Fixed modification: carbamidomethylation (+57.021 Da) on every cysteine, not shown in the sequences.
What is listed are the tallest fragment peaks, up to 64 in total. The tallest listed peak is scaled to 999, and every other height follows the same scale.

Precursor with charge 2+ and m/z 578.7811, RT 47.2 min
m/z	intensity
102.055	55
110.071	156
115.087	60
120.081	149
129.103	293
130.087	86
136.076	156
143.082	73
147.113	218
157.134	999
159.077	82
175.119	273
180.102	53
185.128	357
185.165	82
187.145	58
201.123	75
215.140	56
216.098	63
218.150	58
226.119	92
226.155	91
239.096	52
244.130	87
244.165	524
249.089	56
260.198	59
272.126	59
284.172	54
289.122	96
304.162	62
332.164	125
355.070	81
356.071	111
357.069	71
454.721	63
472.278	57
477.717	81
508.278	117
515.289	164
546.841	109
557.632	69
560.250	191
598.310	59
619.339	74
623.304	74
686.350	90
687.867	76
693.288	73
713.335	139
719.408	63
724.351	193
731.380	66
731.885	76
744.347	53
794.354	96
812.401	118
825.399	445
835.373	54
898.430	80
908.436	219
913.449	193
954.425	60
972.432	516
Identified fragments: 129.103 is y1-H2O | 130.087 is y1-NH3 | 136.076 is Imm-Y | 147.113 is y1 | 157.134 is a2 | 185.128 is b2 | 226.155 is y2-H2O | 244.165 is y2 | 249.089 is internal M[Oxidation]T | 332.164 is b3 | 477.717 is y8-H2O²⁺ | 508.278 is y4 | 623.304 is y5 | 724.351 is y6 | 825.399 is y7 | 908.436 is y8-CH4SO | 954.425 is y8-H2O | 972.432 is y8
Proposed peptide: AIM[Oxidation]TTDTYPK (99%)
Modifications: oxidation on M3
Calculated mass: 1155.5482 Da
Bond coverage: 7 of 9
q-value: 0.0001
Measured neutral mass: 1155.548 Da
Order not fixed by the main ion series: A1-I2, T7-Y8

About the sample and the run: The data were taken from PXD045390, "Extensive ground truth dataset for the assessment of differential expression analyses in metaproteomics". Enzyme: trypsin. The spectra come from Orbitrap Exploris 480, and fragmentation was by HCD.